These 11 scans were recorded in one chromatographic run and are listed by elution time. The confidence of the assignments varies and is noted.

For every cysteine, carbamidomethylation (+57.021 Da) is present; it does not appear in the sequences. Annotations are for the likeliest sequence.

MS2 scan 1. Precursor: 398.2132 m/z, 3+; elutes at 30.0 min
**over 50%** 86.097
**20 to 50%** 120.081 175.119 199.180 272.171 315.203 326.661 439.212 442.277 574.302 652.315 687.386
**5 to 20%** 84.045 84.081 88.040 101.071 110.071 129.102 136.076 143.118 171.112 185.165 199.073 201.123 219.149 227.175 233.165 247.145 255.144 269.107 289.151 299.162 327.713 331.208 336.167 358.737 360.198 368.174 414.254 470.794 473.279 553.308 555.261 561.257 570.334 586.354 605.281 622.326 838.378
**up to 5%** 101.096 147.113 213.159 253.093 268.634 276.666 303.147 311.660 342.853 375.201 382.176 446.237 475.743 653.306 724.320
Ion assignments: 175.119 (y1) | 272.171 (y2) | 442.277 (y4) | 570.334 (y5) | 269.107 (b2) | 368.174 (b3) | 439.212 (b4) | 268.634 (b5++) | 255.144 (y2-NH3) | 553.308 (y5-NH3) | 605.281 (b6-H2O) | 303.147 (b6-H2O++) | 84.045 (imm Q-NH3) | 86.097 (imm L/I) | 101.071 (imm Q) | 110.071 (imm H)
Peptide call: MHVAPSQGLPR (99%)
Molecular formula: C51H85N17O14S; Mass error: -0.4 ppm; Matched intensity: 42%; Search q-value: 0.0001; Measured neutral mass: 1191.618 Da

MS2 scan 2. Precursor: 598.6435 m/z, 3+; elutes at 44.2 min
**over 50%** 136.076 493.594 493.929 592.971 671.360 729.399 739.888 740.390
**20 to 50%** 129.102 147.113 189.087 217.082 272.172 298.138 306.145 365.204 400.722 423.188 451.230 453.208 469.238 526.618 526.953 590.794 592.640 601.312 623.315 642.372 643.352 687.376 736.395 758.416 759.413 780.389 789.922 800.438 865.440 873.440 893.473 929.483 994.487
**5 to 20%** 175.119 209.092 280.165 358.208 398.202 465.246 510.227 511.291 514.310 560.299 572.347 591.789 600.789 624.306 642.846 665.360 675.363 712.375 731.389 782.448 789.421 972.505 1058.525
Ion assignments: 147.113 (y1) | 358.208 (y3) | 514.310 (y4) | 642.372 (y5) | 729.399 (y6) | 365.204 (y6++) | 800.438 (y7) | 400.722 (y7++) | 929.483 (y8) | 465.246 (y8++) | 1058.525 (y9) | 642.846 (y11++) | 671.360 (y12++) | 739.888 (y13++) | 493.594 (y13+++) | 789.421 (y14++) | 526.618 (y14+++) | 560.299 (y15+++) | 217.082 (b2) | 453.208 (b4) | 510.227 (b5) | 623.315 (b6) | 736.395 (b7) | 865.440 (b8) | 994.487 (b9) | 129.102 (y1-H2O) | 712.375 (y6-NH3) | 298.138 (b3-H2O) | 189.087 (a2) | 592.640 (parent-H2O+++) | 592.971 (parent-NH3+++) | 493.929 (y13+++ isotope) | 526.953 (y14+++ isotope) | 643.352 (y11++ isotope) | 740.390 (y13++ isotope) | 789.922 (y14++ isotope)
Peptide call: DTVHGLLEEASQRPNK (99%)
Molecular formula: C75H124N24O27; Mass error: +1.1 ppm; Matched intensity: 66%; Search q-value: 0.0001; Measured neutral mass: 1792.909 Da

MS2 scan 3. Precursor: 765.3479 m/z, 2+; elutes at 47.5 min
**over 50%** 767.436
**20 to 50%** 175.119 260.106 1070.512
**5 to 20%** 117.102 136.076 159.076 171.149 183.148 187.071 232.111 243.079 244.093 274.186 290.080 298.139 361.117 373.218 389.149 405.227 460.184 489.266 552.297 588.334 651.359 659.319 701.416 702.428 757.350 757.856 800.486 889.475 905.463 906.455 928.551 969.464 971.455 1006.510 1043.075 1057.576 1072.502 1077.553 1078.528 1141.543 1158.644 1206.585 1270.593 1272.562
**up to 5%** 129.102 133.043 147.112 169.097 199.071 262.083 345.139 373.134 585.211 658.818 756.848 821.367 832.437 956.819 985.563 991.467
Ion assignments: 175.119 (y1) | 274.186 (y2) | 405.227 (y3) | 552.297 (y4) | 651.359 (y5) | 969.464 (y8) | 1070.512 (y9) | 1141.543 (y10) | 1270.593 (y11) | 260.106 (b2) | 389.149 (b3) | 460.184 (b4) | 905.463 (y8-CH4SO) | 1006.510 (y9-CH4SO) | 1077.553 (y10-CH4SO) | 1206.585 (y11-CH4SO) | 232.111 (a2) | 361.117 (int(CEA)) | 133.043 (imm C(cam))
Peptide call: VCEATGM(ox)NVFMVR (99%)
Molecular formula: C63H104N18O20S3; Mass error: -1.6 ppm; Matched intensity: 40%; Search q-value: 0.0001; Measured neutral mass: 1528.681 Da

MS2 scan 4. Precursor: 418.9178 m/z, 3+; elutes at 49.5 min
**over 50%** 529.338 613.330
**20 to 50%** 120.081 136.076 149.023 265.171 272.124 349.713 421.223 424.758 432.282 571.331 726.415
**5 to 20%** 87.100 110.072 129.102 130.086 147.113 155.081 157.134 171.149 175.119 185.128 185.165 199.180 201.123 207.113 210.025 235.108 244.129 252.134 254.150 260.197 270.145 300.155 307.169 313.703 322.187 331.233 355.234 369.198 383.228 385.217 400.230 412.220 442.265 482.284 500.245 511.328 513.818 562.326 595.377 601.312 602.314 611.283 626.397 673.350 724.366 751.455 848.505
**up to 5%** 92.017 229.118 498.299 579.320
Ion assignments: 147.113 (y1) | 260.197 (y2) | 331.233 (y3) | 432.282 (y4) | 529.338 (y5) | 265.171 (y5++) | 513.818 (y9++) | 571.331 (y10++) | 229.118 (b2) | 385.217 (b3) | 498.299 (b4) | 613.330 (b5) | 307.169 (b5++) | 726.415 (b6) | 129.102 (y1-H2O) | 130.086 (y1-NH3) | 511.328 (y5-H2O) | 562.326 (y10-H2O++) | 201.123 (a2) | 157.134 (int(AL-CO)) | 185.128 (int(AL)) | 252.134 (int(PTA-H2O)) | 270.145 (int(PTA)) | 383.228 (int(LPTA)) | 500.245 (int(DRID))
Peptide call: LDRIDLPTALK (99%)
Molecular formula: C56H99N15O17; Mass error: -2.2 ppm; Matched intensity: 50%; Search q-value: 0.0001; Measured neutral mass: 1253.732 Da

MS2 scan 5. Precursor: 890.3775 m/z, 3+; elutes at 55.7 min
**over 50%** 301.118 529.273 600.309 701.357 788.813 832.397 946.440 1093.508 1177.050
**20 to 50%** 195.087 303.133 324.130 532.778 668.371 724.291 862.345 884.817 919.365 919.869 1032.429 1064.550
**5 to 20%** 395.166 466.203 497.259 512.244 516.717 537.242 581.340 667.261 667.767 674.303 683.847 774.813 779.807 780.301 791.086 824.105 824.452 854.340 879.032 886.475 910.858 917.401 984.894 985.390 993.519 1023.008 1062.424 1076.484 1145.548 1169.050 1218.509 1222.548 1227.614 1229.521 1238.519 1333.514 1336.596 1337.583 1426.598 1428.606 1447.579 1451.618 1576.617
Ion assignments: 529.273 (y4) | 600.309 (y5) | 701.357 (y6) | 832.397 (y7) | 946.440 (y8) | 1093.508 (y9) | 1222.548 (y10) | 1336.596 (y11) | 1451.618 (y12) | 195.087 (b2) | 324.130 (b3) | 395.166 (b4) | 466.203 (b5) | 537.242 (b6) | 674.303 (b7) | 917.401 (b9) | 1032.429 (b10) | 516.717 (b10++) | 1218.509 (b11) | 1447.579 (b13) | 724.291 (b13++) | 1576.617 (b14) | 788.813 (b14++) | 862.345 (b15++) | 919.365 (b16++) | 984.894 (b17++) | 512.244 (y4-NH3) | 1076.484 (y9-NH3) | 1229.521 (y21-NH3++) | 779.807 (b14-H2O++) | 780.301 (b14-NH3++) | 910.858 (b16-NH3++) | 1062.424 (b19-NH3++) | 919.869 (b16++ isotope) | 985.390 (b17++ isotope)
Peptide call: GHEAAAHGWDWDNEFNMTAPQER (99%)
Molecular formula: C115H157N35O38S; Mass error: -1.6 ppm; Matched intensity: 64%; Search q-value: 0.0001; Measured neutral mass: 2668.111 Da

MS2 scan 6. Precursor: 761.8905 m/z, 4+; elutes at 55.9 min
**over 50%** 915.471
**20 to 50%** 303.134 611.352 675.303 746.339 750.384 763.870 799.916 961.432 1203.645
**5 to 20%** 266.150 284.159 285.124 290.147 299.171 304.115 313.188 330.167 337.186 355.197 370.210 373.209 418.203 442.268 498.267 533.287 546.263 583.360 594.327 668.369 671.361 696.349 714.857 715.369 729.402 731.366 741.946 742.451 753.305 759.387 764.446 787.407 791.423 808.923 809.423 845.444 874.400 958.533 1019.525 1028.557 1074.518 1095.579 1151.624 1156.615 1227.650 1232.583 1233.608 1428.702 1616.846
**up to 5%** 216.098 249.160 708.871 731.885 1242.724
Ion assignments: 290.147 (y2) | 418.203 (y3) | 546.263 (y4) | 675.303 (y5) | 746.339 (y6) | 874.400 (y7) | 961.432 (y8) | 1074.518 (y9) | 1232.583 (y11) | 1428.702 (y13) | 714.857 (y13++) | 216.098 (b3) | 787.407 (b9) | 708.871 (b14++) | 759.387 (b15++) | 1616.846 (b16) | 808.923 (b16++) | 750.384 (b15-H2O++) | 799.916 (b16-H2O++) | 266.150 (int(PVS-H2O)) | 284.159 (int(PVS)) | 355.197 (int(PVSA)) | 809.423 (b16++ isotope)
Peptide call: ASGGSSLARPQLYQTVPVSAISQAEQQDR (98%)
Molecular formula: C128H210N40O46; Mass error: +0.2 ppm; Matched intensity: 37%; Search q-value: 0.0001; Measured neutral mass: 3043.533 Da

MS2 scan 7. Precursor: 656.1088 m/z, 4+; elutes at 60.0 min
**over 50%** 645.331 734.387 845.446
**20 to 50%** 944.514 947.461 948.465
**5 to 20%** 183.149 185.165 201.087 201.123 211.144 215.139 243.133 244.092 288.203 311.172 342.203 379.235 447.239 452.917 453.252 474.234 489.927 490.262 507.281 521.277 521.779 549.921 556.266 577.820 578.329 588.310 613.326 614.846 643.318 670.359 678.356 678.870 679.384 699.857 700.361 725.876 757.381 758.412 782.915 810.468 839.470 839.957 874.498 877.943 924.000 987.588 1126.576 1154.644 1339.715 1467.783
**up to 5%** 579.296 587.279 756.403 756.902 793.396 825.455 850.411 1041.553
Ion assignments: 288.203 (y2) | 588.310 (y5) | 645.331 (y6) | 758.412 (y7) | 845.446 (y8) | 944.514 (y9) | 243.133 (b2) | 342.203 (b3) | 1041.553 (b9) | 521.277 (b9++) | 577.820 (b10++) | 1339.715 (b12) | 670.359 (b12++) | 447.239 (b12+++) | 734.387 (b13++) | 489.927 (b13+++) | 782.915 (b14++) | 725.876 (b13-NH3++) | 924.000 (b17-NH3++) | 215.139 (a2) | 183.149 (int(PL-CO)) | 201.123 (int(SL)) | 211.144 (int(PL)) | 244.092 (int(NE)) | 490.262 (b13+++ isotope) | 521.779 (b9++ isotope)
Peptide call: IEVPHTHNLLGQQPLVSLGGNELR (99%)
Molecular formula: C115H189N35O35; Mass error: -0.9 ppm; Matched intensity: 59%; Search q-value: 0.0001; Measured neutral mass: 2620.406 Da

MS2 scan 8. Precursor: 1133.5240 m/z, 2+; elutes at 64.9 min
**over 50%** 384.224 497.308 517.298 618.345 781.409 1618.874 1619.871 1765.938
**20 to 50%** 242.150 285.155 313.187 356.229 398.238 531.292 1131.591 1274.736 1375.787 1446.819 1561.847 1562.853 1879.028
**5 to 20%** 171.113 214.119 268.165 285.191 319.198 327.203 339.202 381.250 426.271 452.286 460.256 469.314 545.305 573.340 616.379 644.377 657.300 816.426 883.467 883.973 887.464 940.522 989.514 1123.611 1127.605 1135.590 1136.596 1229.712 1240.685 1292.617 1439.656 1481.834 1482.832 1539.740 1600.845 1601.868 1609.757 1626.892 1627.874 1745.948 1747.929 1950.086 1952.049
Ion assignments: 1292.617 (y12) | 1439.656 (y13) | 1609.757 (y15) | 657.300 (b5)
Peptide call: DWQNIAVM(ox)GGFAEVENNEVK (60%)
Measured neutral mass: 2265.033 Da

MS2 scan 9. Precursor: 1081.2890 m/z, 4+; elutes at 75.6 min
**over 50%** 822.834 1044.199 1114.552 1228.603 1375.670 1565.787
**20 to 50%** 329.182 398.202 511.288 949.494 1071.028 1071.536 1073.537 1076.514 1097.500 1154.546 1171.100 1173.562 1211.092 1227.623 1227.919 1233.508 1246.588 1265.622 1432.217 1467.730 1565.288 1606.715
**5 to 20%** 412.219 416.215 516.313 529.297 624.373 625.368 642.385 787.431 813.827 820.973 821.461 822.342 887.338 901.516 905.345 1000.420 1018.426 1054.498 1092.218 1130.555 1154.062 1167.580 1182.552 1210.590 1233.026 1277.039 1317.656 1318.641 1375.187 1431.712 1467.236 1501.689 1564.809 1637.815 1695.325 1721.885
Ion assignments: 516.313 (y5) | 1246.588 (y12) | 1097.500 (y20++) | 1154.062 (y21++) | 1210.590 (y22++) | 1317.656 (y24++) | 1375.187 (y25++) | 1431.712 (y26++) | 1467.236 (y27++) | 1565.288 (y29++) | 329.182 (b3) | 416.215 (b4) | 529.297 (b5) | 642.385 (b6) | 1228.603 (y12-H2O) | 398.202 (b4-H2O) | 511.288 (b5-H2O) | 624.373 (b6-H2O) | 787.431 (b7-H2O) | 1211.092 (y22++ isotope) | 1432.217 (y26++ isotope) | 1467.730 (y27++ isotope) | 1565.787 (y29++ isotope)
Peptide call: TQVSILYEDGSPVAIDTILISTQHDEHIGDITDNDAVQAK (90%)
Molecular formula: C186H297N49O69; Mass error: +0.7 ppm; Matched intensity: 41%; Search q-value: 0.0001; Measured neutral mass: 4321.127 Da

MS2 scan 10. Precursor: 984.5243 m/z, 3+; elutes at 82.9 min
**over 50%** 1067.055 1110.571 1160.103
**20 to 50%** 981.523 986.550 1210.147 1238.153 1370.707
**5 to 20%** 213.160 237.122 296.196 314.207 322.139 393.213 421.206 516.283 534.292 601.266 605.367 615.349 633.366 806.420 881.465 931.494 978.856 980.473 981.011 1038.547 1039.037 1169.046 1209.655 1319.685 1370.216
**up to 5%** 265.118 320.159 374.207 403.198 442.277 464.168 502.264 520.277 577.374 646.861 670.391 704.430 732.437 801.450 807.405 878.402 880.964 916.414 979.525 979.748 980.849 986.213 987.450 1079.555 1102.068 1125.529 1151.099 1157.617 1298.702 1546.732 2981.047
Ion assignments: 646.861 (y11++) | 880.964 (y15++) | 931.494 (y16++) | 1038.547 (y18++) | 1067.055 (y19++) | 1110.571 (y20++) | 1160.103 (y21++) | 1209.655 (y22++) | 1238.153 (y23++) | 1319.685 (y24++) | 1370.216 (y25++) | 213.160 (b2) | 314.207 (b3) | 534.292 (b5) | 633.366 (b6) | 732.437 (b7) | 1102.068 (y20-NH3++) | 1151.099 (y21-H2O++) | 296.196 (b3-H2O) | 516.283 (b5-H2O) | 615.349 (b6-H2O) | 801.450 (b8-H2O) | 1298.702 (b25-H2O++) | 605.367 (a6) | 704.430 (a7) | 978.856 (parent-NH3+++) | 237.122 (int(TY-CO)) | 265.118 (int(TY)) | 320.159 (int(YGV)) | 322.139 (int(TYG)) | 421.206 (int(VTYG)) | 1210.147 (y22++ isotope) | 1370.707 (y25++ isotope)
Peptide call: LVTYGVVSGDVTPIEEIGLVGVREMYR (90%)
Molecular formula: C132H215N33O41S; Mass error: +1.2 ppm; Matched intensity: 73%; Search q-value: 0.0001; Measured neutral mass: 2950.551 Da

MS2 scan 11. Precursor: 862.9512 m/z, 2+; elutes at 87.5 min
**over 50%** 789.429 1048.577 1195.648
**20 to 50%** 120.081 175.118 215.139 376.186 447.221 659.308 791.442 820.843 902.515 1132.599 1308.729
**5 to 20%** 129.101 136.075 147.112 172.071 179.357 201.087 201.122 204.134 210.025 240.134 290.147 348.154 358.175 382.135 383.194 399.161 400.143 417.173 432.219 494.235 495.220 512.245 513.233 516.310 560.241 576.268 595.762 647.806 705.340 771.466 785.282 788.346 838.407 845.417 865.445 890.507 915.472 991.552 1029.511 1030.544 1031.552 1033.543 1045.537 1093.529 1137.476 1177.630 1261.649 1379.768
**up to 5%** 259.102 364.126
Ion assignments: 175.118 (y1) | 290.147 (y2) | 516.310 (y4) | 791.442 (y6) | 890.507 (y7) | 991.552 (y8) | 1048.577 (y9) | 1195.648 (y10) | 1308.729 (y11) | 1379.768 (y12) | 172.071 (b2) | 259.102 (b3) | 417.173 (b5) | 1031.552 (y9-NH3) | 1177.630 (y10-H2O) | 399.161 (b5-H2O) | 400.143 (b5-NH3) | 512.245 (b6-H2O) | 513.233 (b6-NH3) | 659.308 (b7-H2O) | 201.122 (int(TV)) | 120.081 (imm F)
Peptide call: GNSSAIFGTVFQLLDR (99%)
Molecular formula: C77H121N21O24; Mass error: -0.9 ppm; Matched intensity: 48%; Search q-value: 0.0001; Measured neutral mass: 1723.888 Da

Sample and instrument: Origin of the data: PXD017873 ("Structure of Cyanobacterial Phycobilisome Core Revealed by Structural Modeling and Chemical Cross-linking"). Source species: Synechocystis sp. PCC 6803 substr. GT-S. The study aims to model the structure of the cyanobacterial phycobilisome core and its coupling to the photosystems. Isolated phycobilisome core preparations were cross-linked with an isotope-coded cross-linker, and the cross-links were identified by mass spectrometry. The cross-link restraints were combined with homology modeling. Sample details: treatment: BS3 chemical cross-linking. Proteolysis was carried out with trypsin. Spectra were acquired on Q Exactive HF.